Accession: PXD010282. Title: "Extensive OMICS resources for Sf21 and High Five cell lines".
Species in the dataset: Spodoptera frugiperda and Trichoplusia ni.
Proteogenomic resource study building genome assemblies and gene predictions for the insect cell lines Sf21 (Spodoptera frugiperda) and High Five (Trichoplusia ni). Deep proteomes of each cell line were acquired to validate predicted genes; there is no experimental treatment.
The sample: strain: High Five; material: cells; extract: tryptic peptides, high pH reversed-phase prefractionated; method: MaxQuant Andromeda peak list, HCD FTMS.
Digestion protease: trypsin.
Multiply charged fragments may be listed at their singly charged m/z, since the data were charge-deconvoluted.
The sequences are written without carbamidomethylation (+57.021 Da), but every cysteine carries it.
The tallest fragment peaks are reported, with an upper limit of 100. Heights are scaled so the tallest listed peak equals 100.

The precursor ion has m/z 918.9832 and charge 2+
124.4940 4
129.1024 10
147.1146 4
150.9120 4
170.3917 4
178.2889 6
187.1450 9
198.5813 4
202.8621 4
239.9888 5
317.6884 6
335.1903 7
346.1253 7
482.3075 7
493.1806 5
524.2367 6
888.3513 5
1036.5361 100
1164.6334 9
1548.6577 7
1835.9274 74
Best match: TIDETLKPIGEFSASTK (0.90)
Error: +0.1 ppm; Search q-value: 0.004; Residues whose order the peaks leave open: T1-L6, P8-A14, S15-T16
Matched peaks:
y1-H2O: 129.1024
y1: 147.1146
a2: 187.1450
y3: 335.1903
DET internal: 346.1253
y10: 1036.5361
y11: 1164.6334